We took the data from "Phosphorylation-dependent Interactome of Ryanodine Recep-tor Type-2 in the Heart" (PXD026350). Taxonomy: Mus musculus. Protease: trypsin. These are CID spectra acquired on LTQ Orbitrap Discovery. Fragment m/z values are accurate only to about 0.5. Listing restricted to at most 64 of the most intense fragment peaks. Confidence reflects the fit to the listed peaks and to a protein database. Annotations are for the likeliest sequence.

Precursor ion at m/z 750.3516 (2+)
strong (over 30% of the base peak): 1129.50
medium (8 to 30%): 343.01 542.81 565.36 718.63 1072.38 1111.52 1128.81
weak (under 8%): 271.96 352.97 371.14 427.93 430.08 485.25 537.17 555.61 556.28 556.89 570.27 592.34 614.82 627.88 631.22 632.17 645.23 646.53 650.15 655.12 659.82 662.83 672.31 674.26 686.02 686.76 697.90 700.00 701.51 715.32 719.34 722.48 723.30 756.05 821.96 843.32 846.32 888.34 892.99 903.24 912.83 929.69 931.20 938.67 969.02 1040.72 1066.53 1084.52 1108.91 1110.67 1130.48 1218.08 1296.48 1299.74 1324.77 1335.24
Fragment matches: 1129.50 = y10, 565.36 = y10^2+, 1111.52 = y10-H2O, 343.01 = a4, 1299.74 = y12, 903.24 = y8, 1130.48 = y10 iso1, 371.14 = b4, 645.23 = y6, 271.96 = b3, 430.08 = y3, 614.82 = y11^2+, 570.27 = y5-H2O
Likeliest peptide: EAAVPEEEGGTPE[Carbamidomethyl]K [60%]; else EAAVPEEEGGTPEK[Carbamidomethyl] [10%]; else anything else [30%]
Observed mass: 1498.689 Da